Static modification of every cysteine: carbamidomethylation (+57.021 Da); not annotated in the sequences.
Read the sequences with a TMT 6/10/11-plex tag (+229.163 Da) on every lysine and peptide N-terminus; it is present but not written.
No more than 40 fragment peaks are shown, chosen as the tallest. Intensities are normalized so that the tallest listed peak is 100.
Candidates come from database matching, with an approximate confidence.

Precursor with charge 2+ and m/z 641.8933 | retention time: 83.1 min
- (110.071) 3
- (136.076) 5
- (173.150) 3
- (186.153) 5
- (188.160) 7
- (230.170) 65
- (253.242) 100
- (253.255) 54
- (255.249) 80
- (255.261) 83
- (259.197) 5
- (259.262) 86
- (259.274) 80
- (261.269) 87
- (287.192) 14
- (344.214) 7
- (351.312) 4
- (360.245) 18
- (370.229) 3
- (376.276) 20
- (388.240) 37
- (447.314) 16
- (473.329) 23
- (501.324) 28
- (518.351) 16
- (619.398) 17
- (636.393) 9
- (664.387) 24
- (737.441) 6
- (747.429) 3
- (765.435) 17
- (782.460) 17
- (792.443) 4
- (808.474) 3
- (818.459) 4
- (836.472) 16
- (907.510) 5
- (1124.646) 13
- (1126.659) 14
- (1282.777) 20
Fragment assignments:
  376.276 y1
  447.314 y2
  518.351 y3
  619.398 y4
  782.460 y5
  287.192 b1
  388.240 b2
  501.324 b3
  664.387 b4
  765.435 b5
  836.472 b6
  907.510 b7
  370.229 b2-18
  747.429 b5-18
  818.459 b6-18
  259.197 a1
  360.245 a2
  473.329 a3
  636.393 a4
  737.441 a5
  808.474 a6
  1282.777 parent
  136.076 Imm-Y
  230.170 whole tag
ID: GTIYTAAK - confident, 99%
Calculated mass: 1281.7698 Da; Error: +1.7 ppm; Explained intensity: 38%; Cleavages seen: 7 of 7; Protein: Hydroxysteroid dehydrogenase-like protein 2 (MGAL_10B011465, A0A8B6BVE0); Residues: 52-59; Species: Mytilus galloprovincialis; Peptide ends: one end was not made by the enzyme

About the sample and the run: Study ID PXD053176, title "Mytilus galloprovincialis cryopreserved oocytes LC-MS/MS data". The sample derives from Mytilus galloprovincialis. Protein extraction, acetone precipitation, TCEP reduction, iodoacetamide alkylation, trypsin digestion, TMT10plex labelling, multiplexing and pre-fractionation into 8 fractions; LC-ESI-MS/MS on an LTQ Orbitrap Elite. Sample details: material: oocytes; multiplexed conditions: seawater control, DMSO 1.5 M, ethylene glycol 1.5 M, each cryoprotectant with flash freezing or monitored slow freezing; fraction: 6. The digest was prepared with trypsin. The spectra were recorded on LTQ Orbitrap Elite.